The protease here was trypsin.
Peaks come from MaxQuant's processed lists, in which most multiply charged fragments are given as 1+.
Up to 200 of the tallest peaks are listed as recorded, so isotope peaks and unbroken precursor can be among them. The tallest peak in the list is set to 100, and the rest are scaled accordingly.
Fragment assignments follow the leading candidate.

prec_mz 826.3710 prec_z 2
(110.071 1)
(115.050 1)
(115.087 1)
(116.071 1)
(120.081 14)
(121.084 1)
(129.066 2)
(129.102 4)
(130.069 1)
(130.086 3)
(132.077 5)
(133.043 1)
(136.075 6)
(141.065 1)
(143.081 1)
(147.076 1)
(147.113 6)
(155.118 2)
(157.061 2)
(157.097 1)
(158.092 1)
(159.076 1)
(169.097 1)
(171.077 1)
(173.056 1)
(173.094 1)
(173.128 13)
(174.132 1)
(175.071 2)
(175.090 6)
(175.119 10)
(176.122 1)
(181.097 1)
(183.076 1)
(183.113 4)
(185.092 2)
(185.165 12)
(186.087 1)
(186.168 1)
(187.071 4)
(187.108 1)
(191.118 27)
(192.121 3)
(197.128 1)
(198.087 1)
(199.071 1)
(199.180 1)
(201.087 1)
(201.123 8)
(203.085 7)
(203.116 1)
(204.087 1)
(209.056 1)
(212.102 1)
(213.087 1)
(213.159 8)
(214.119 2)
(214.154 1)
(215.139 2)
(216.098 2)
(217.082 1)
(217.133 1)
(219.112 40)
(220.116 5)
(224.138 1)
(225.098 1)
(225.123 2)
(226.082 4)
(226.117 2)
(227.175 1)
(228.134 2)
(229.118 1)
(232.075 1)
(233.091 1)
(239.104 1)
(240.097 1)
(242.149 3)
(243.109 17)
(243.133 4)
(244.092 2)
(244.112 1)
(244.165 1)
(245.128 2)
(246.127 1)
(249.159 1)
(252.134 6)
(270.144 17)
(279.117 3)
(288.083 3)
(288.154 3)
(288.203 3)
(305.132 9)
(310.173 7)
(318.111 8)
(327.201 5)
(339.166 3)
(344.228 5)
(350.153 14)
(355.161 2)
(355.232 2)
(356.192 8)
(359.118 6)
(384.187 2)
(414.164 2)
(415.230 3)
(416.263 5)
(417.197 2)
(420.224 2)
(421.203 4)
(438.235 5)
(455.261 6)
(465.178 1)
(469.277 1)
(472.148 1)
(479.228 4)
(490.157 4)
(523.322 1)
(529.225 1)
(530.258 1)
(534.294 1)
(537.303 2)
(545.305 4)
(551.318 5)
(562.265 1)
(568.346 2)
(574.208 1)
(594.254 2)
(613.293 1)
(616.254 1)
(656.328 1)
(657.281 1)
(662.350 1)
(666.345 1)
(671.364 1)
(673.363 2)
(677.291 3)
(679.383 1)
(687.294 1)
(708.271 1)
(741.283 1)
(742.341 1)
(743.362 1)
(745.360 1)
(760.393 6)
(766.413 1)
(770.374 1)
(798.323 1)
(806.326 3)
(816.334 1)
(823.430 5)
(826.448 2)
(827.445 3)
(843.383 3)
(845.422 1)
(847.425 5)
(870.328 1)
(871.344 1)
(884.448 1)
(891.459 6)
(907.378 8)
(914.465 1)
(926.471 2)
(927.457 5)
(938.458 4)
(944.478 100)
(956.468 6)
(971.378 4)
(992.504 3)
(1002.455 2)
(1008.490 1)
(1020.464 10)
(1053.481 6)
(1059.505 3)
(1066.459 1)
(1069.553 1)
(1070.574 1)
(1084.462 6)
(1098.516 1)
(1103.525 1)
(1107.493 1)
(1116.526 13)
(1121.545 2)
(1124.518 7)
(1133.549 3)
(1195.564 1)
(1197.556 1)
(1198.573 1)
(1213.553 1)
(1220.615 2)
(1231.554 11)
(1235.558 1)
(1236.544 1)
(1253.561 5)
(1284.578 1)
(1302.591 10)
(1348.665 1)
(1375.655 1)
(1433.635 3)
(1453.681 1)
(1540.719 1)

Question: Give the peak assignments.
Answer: imm F (120.081) | imm F iso1 (121.084) | internal SS-CO (147.076) | internal SS-H2O (157.061) | internal PS-CO (157.097) | y1-NH3 (158.092) | internal AD-CO (159.076) | internal DG (173.056) | internal SS (175.071) | internal MA-CO (175.090) | y1 (175.119) | y1 iso1 (176.122) | internal PS (185.092) | internal AD (187.071) | a2 (191.118) | a2 iso1 (192.121) | internal SQ-H2O (198.087) | internal MA (203.085) | internal MA iso1 (204.087) | internal DP (213.087) | internal QL-CO (214.154) | internal SQ (216.098) | b2 (219.112) | b2 iso1 (220.116) | internal QL (242.149) | internal ADG (244.092) | internal FM (279.117) | internal DGD (288.083) | y2 (288.203) | internal MAD (318.111) | b3 (350.153) | internal ADGD (359.118) | y3 (416.263) | internal FMAD (465.178) | internal PSSQE (529.225) | y9²⁺ (530.258) | y4 (545.305) | internal PSSQEQ (657.281) | y5 (673.363) | b7 (708.271) | y6-NH3 (743.362) | y6 (760.393) | y7 (847.425) | y8-H2O (926.471) | y8-NH3 (927.457) | y8 (944.478) | y9 (1059.505) | y10-H2O (1098.516) | y10 (1116.526) | y11-H2O (1213.553) | y11 (1231.554) | y12-H2O (1284.578) | y12 (1302.591) | y13 (1433.635)

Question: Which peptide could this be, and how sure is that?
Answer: AFMADGDPSSQEQLR
How sure: confident

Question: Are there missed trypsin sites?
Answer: Missed sites: 0.

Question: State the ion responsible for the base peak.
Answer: You are looking at y8 at m/z 944.478, which corresponds to the last 8 residues (PSSQEQLR), charge 1+.